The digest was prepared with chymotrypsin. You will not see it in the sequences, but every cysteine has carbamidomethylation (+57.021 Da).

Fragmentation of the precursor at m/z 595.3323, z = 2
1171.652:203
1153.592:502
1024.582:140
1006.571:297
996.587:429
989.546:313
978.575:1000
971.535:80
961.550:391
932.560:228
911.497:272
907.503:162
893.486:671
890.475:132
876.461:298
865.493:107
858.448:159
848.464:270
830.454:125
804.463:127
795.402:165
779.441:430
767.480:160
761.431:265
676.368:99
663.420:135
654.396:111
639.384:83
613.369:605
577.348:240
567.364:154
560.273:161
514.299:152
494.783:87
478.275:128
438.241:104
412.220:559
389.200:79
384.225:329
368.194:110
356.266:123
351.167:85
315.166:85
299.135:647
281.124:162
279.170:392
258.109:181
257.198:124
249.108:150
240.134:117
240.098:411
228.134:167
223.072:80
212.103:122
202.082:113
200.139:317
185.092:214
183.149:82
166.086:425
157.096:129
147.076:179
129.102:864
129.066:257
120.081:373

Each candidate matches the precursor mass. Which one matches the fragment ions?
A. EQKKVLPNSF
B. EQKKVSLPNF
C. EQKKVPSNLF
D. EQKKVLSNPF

C fits best. Number of matched b and y ions: 8 for A, 8 for B, 10 for C and 8 for D.

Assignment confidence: 0.99
Annotation:
* 893.486 = b8-H2O
* 299.135 = internal PSN
* 613.369 = b5
* 412.220 = internal PSNL
* 779.441 = b7-H2O
* 996.587 = a9
* 166.086 = y1
* 240.098 = b2-H2O
* 279.170 = y2
* 120.081 = imm. F
* 1006.571 = b9-H2O
* 911.497 = b8
* 932.560 = y8
* 258.109 = b2
* 281.124 = internal PSN-H2O
* 560.273 = y5-NH3
* 514.299 = b4
* 1024.582 = b9
* 804.463 = y7
* 356.266 = internal KKV
* 368.194 = b3-H2O
* 676.368 = y6
* 315.166 = internal SNL